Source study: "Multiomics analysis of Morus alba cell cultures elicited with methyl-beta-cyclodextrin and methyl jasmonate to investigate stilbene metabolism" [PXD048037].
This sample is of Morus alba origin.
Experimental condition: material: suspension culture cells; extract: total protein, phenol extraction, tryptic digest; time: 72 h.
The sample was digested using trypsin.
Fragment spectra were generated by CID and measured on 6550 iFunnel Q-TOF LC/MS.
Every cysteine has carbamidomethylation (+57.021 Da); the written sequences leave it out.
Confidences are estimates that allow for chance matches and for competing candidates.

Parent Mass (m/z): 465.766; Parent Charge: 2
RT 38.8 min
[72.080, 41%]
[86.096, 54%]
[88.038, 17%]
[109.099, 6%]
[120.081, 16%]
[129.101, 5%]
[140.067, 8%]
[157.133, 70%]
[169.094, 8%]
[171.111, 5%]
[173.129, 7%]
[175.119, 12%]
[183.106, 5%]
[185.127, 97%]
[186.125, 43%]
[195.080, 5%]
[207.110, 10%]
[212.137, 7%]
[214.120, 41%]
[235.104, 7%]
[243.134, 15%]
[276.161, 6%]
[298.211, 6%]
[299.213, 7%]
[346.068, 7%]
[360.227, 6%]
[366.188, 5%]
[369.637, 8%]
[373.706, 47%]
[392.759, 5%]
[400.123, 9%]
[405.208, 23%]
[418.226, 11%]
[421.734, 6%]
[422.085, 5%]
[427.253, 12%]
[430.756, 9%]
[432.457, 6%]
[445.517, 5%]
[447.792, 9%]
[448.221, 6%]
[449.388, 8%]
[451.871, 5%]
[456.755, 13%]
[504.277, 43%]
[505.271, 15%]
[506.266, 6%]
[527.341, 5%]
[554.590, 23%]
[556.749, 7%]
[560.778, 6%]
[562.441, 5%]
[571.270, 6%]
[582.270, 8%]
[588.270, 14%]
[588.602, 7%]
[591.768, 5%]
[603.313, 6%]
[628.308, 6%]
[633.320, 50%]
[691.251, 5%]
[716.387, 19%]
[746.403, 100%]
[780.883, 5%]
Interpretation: ALLEVETR
How sure: 0.99
Modifications: none
Elemental formula: C40H71N11O14
Bonds covered: 6 of 7
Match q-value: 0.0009
Protein match: DNA damage-inducible protein 1 (L484_023749, W9RCT4)
Observed mass: 929.517 Da
Order not shown by the fragments: A1-L2
Annotated peaks:
[72.080, 41%] [immonium V]
[86.096, 54%] [immonium L/I]
[88.038, 17%] [none]
[109.099, 6%] [none]
[120.081, 16%] [none]
[129.101, 5%] [none]
[140.067, 8%] [none]
[157.133, 70%] [a2]
[169.094, 8%] [none]
[171.111, 5%] [none]
[173.129, 7%] [none]
[175.119, 12%] [y1]
[183.106, 5%] [none]
[185.127, 97%] [b2]
[186.125, 43%] [none]
[195.080, 5%] [none]
[207.110, 10%] [none]
[212.137, 7%] [none]
[214.120, 41%] [none]
[235.104, 7%] [none]
[243.134, 15%] [internal-LE]
[276.161, 6%] [y2]
[298.211, 6%] [b3]
[299.213, 7%] [none]
[346.068, 7%] [none]
[360.227, 6%] [none]
[366.188, 5%] [none]
[369.637, 8%] [none]
[373.706, 47%] [y6^2]
[392.759, 5%] [none]
[400.123, 9%] [none]
[405.208, 23%] [y3]
[418.226, 11%] [none]
[421.734, 6%] [y7-NH3^2]
[422.085, 5%] [none]
[427.253, 12%] [b4]
[430.756, 9%] [none]
[432.457, 6%] [none]
[445.517, 5%] [none]
[447.792, 9%] [none]
[448.221, 6%] [none]
[449.388, 8%] [none]
[451.871, 5%] [none]
[456.755, 13%] [parent-H2O^2]
[504.277, 43%] [y4]
[505.271, 15%] [none]
[506.266, 6%] [none]
[527.341, 5%] [none]
[554.590, 23%] [none]
[556.749, 7%] [none]
[560.778, 6%] [none]
[562.441, 5%] [none]
[571.270, 6%] [none]
[582.270, 8%] [none]
[588.270, 14%] [none]
[588.602, 7%] [none]
[591.768, 5%] [none]
[603.313, 6%] [none]
[628.308, 6%] [none]
[633.320, 50%] [y5]
[691.251, 5%] [none]
[716.387, 19%] [none]
[746.403, 100%] [y6]
[780.883, 5%] [none]